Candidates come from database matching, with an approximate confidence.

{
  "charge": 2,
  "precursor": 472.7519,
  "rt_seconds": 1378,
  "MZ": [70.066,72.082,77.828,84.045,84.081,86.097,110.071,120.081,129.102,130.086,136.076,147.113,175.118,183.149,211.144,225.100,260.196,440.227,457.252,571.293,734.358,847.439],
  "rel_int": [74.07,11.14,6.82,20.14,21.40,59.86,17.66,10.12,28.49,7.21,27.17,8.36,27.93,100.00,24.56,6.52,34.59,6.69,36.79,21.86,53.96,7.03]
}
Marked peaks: 175.118 is y1, 457.252 is y4, 571.293 is y5, 734.358 is y6, 847.439 is y7, 211.144 is b2, 440.227 is y4-NH3, 183.149 is a2, 70.066 is imm(P), 84.045 is imm(Q-NH3), 86.097 is imm(L/I), 136.076 is imm(Y)
Peptide call: PIYNPGQR (very strong, 99%)
Bonds covered: 5 of 7
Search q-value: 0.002
Observed mass: 943.489 Da
Order not shown by the fragments: P5-Q7

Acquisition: Species: Homo sapiens. The sample: material: depleted plasma; treatment: adalimumab; clinical group: axial spondyloarthritis, non-responder. Cleavage enzyme: trypsin. Tandem mass spectra were obtained on Q Exactive HF.